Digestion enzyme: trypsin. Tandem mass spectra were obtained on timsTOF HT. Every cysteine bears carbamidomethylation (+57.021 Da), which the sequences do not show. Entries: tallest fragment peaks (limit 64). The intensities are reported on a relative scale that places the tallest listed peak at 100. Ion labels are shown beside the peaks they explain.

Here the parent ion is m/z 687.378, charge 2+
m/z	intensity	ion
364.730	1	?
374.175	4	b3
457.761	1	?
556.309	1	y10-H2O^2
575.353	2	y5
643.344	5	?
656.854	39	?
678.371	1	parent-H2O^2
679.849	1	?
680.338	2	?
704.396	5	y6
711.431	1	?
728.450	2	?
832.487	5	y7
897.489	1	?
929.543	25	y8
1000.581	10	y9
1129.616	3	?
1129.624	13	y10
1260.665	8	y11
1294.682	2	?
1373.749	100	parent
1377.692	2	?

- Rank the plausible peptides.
  - LMEAPKESITVR, 0.99

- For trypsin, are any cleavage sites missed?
  1 (after K6).

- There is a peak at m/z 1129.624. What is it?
  The peak at m/z 1129.624 is assigned to y10, which represents the last 10 residues (EAPKESITVR), charge 1+.

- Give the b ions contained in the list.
  b3.